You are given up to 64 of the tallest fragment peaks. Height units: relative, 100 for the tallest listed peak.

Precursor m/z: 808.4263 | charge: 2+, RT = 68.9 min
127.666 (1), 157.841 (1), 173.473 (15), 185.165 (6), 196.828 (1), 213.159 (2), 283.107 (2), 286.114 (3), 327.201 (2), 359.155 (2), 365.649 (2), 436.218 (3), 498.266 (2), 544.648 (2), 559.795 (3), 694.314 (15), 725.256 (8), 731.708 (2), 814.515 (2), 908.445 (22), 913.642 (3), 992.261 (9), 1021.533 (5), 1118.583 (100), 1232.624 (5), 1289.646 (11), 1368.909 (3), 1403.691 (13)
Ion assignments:
mz,ion
694.314,y5
908.445,y7 +TI
1021.533,y8 +I
1118.583,y9 +P
559.795,y9^2
1232.624,y10 +N
1289.646,y11 +G
1403.691,y12 +N
213.159,b2 +VI
327.201,b3 +N
498.266,b5 +GN
185.165,a2
286.114,internal NGN
Suggested sequence: VINGNPITIFQERD [0.99]
Modifications: none; Elemental formula: C71H114N20O23; Calculated mass: 1614.8366 Da; Error: +0.9 ppm; Bond coverage: 7 of 13; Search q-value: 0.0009; From protein: Glyceraldehyde-3-phosphate dehydrogenase (GAPDH, P04406); Organism: Homo sapiens; Neutral mass: 1614.838 Da

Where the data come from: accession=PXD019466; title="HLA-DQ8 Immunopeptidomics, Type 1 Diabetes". The sample material stems from Homo sapiens. Recorded for this sample: material: B lymphoblastoid cells (EBV-transformed), HLA-DQ8 immunopurified peptides; extract: anti-HLA-DQ immunoaffinity, acid elution. The workflow contained no protease digestion step. The peptides were measured on Orbitrap Fusion.